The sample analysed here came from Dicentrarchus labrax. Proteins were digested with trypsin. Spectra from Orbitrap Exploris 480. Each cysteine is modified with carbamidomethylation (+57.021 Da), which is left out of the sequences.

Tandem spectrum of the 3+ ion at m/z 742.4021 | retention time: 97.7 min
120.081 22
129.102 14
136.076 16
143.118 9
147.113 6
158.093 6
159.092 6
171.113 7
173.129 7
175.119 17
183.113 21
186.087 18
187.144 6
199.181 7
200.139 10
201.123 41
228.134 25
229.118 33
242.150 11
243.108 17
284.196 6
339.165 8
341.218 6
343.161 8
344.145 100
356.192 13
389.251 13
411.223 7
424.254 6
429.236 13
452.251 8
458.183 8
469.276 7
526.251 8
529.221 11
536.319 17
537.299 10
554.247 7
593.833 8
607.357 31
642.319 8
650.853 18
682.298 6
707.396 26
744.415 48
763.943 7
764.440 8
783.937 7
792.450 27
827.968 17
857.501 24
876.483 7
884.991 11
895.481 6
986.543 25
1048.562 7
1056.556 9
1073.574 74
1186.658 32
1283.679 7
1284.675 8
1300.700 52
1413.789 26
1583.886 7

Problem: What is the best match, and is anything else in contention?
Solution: IDDLNAGLLNLSELHAFTLR
ID confidence: confident, 99%
Could also be: none

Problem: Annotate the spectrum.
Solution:
120.081	F immonium
143.118	int. GL-CO
158.093	y1-NH3+
171.113	int. GL
175.119	y1+
186.087	int. NA
200.139	int. LN-CO
201.123	a2+
228.134	int. LN
229.118	b2+
242.150	int. AGL
243.108	int. NAG
284.196	int. GLL
341.218	int. LLN
343.161	int. DLN
344.145	b3+
356.192	int. LNAG
389.251	y3+
536.319	y4+
554.247	b5-NH3+
593.833	y10++
607.357	y5+
650.853	y11++
682.298	b7-NH3+
707.396	y12++
744.415	y6+
763.943	y13++
764.440	y13++ isotope
783.937	y14-NH3++
792.450	y14++
827.968	y15++
857.501	y7+
876.483	y16-NH3++
884.991	y16++
986.543	y8+
1056.556	y19++
1073.574	y9+
1186.658	y10+
1283.679	y11-NH3+
1284.675	y11-NH3+ isotope
1300.700	y11+
1413.789	y12+
1583.886	y14+

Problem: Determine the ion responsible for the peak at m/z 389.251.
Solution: At m/z 389.251 the ion is y3+, which denotes the last 3 residues (TLR), charge 1+.

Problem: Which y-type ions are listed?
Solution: y1, y3, y4, y5, y6, y7, y8, y9, y10, y11, y12, y13, y14, y15, y16 and y19.

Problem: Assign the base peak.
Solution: At m/z 344.145: b3+, corresponding to the first 3 residues (IDD), charge 1+.